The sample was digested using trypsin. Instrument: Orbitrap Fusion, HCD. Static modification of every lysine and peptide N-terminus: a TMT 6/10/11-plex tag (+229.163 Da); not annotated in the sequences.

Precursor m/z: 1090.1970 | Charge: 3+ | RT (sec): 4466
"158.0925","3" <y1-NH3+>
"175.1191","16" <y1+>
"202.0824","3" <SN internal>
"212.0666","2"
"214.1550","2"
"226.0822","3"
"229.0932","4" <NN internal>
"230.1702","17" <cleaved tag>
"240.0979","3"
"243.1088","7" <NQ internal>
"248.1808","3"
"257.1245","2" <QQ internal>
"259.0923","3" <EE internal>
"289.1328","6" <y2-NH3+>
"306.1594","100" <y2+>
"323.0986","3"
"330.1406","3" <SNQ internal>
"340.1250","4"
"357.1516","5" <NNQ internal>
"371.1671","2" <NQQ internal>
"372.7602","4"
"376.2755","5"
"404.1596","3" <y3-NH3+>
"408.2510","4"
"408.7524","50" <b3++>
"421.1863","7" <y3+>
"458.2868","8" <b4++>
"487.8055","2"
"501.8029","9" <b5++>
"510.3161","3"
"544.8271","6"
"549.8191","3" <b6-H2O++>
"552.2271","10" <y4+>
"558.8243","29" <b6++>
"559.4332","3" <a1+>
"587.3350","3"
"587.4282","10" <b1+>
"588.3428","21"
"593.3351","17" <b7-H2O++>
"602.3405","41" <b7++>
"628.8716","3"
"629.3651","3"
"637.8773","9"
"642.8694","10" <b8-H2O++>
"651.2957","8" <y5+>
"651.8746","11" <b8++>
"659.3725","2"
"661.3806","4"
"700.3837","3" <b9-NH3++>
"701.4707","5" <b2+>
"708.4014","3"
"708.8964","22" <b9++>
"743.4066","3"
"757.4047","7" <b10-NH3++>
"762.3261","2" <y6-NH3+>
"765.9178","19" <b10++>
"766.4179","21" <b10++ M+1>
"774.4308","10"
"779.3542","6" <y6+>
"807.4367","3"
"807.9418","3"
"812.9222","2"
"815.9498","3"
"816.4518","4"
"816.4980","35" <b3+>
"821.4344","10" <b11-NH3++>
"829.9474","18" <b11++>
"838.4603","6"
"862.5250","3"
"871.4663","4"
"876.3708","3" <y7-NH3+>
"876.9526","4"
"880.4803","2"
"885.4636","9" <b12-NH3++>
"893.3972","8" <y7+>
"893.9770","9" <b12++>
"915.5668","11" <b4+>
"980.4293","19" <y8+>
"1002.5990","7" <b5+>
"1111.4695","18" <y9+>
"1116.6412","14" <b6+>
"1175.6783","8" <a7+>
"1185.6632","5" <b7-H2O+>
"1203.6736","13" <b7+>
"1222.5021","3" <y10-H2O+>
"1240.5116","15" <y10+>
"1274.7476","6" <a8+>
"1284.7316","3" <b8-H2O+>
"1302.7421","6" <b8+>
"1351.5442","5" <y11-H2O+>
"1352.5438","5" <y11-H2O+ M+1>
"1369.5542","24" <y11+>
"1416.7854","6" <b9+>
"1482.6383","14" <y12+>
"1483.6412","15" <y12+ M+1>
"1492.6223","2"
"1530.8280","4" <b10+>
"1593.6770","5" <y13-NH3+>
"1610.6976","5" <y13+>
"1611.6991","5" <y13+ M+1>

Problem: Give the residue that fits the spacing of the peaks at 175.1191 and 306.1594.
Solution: That is a gap of 131.0403, so it matches methionine (M) (residue mass 131.0405).

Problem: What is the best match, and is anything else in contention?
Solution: KNDVSNSVNNQQIEEMSNQVMDMR
Estimated confidence: 0.99

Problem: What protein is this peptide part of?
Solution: MIP15933p (Eb1-RA, D3DMK3), residues 232 to 255; it is shared, with other genes numbering 2.

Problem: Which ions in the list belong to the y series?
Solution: y1, y2, y3, y4, y5, y6, y7, y8, y9, y10, y11, y12 and y13.